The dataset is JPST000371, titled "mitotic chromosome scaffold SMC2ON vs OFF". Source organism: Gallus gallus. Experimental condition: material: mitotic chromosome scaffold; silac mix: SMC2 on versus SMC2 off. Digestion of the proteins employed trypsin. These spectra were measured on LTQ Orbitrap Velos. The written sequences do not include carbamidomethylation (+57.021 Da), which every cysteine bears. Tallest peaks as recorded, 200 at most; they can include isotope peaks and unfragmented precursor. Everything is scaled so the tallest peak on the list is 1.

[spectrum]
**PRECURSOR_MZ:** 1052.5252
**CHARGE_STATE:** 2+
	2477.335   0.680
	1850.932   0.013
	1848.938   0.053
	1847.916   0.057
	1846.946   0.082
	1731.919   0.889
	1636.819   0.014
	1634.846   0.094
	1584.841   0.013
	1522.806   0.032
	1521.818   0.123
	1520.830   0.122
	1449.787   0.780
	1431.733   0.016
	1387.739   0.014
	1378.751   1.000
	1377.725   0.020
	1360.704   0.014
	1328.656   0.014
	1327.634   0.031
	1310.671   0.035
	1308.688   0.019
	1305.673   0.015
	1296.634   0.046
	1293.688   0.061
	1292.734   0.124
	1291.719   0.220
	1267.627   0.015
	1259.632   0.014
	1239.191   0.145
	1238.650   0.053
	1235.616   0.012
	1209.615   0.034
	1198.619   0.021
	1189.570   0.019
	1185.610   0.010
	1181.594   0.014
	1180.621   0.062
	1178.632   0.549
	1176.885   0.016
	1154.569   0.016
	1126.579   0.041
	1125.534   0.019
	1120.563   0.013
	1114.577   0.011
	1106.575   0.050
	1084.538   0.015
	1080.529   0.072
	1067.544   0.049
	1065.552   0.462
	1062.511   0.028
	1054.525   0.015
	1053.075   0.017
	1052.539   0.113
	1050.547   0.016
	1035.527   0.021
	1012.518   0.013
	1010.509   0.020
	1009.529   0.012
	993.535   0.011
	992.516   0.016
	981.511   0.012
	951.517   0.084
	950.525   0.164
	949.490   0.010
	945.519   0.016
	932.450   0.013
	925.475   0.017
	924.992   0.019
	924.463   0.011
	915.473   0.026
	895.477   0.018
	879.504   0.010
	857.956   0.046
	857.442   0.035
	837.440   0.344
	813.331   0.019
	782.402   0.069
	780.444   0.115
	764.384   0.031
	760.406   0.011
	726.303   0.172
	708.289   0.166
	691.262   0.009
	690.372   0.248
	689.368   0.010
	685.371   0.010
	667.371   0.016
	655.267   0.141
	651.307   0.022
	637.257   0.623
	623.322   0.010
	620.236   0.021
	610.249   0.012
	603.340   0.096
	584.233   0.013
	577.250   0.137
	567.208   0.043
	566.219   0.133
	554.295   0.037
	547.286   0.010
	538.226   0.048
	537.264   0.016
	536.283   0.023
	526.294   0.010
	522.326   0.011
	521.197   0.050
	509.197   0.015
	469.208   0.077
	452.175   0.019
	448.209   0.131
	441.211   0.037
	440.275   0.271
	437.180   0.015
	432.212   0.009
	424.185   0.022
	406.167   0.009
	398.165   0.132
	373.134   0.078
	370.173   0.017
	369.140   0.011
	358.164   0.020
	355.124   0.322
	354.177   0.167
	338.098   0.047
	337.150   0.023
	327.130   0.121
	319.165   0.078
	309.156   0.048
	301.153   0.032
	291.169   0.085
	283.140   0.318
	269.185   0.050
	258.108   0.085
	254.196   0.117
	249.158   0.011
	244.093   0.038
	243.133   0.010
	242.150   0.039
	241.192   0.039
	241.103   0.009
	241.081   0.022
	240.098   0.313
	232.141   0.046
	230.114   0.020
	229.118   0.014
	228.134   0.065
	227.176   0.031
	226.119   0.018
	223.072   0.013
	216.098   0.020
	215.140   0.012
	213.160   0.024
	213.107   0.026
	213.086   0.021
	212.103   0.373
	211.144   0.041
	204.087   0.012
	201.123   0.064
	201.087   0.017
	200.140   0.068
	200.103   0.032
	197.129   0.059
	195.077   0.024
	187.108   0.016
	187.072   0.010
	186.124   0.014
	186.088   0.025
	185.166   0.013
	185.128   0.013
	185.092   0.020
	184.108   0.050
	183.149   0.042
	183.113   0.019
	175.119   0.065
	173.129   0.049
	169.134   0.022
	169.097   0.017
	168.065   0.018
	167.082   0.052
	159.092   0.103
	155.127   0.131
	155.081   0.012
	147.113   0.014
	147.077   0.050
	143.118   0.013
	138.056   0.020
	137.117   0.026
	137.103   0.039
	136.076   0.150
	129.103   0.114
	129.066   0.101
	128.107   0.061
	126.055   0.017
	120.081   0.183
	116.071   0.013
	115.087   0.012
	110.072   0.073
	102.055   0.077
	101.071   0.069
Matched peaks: 101.071 is Q immonium; 102.055 is a1+; 120.081 is F immonium; 136.076 is Y immonium; 137.117 is y1-H2O+; 155.127 is y1+; 159.092 is W immonium; 173.129 is int SL-CO; 183.113 is int SL-H2O; 184.108 is int PN-CO; 185.092 is int DP-CO; 186.088 is int NA; 201.123 is int SL; 212.103 is int PN; 213.086 is int DP; 213.107 is int PN 13C; 216.098 is int QD-CO; 227.176 is int LL; 229.118 is int LD; 230.114 is a2+; 240.098 is b2-H2O+; 241.081 is b2-NH3+; 241.103 is b2-H2O+ 13C; 244.093 is int QD; 254.196 is y2+; 258.108 is b2+; 283.140 is int PNA; 327.130 is int DPN; 354.177 is int PNAA; 355.124 is b3-H2O+; 373.134 is b3+; 398.165 is int DPNA; 437.180 is int SYW; 440.275 is y3+; 441.211 is int PNAAS; 452.175 is b4-H2O+; 554.295 is int PNAASL; 566.219 is b5-H2O+; 567.208 is b5-NH3+; 584.233 is b5+; 603.340 is y4+; 637.257 is b6-H2O+; 655.267 is b6+; 690.372 is y5+; 708.289 is b7-H2O+; 726.303 is b7+; 813.331 is b8+; 837.440 is y6+; 857.956 is y15-NH3++; 915.473 is y16-NH3++; 950.525 is y7+; 1065.552 is y8+; 1178.632 is y9+; 1267.627 is b12+; 1291.719 is y10+; 1378.751 is y11+; 1449.787 is y12+; 1520.830 is y13+; 1731.919 is y15+; 1846.946 is y16+
Ranking: {"EQDPNAASLLDIFSYWVK(+8.01)": "almost certain, 99%"}
Modifications: a heavy SILAC label on K18
Monoisotopic mass: 2103.0404 Da
Share of listed intensity explained: 65%
Bonds covered: 15 of 17
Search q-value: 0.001
Protein: Nucleolar and coiled-body phosphoprotein 1 (NOLC1, A0A8V0Z6M3)
Location: 39-56
Measured neutral mass: 2103.036 Da
Order not shown by the fragments: E1-Q2, P4-N5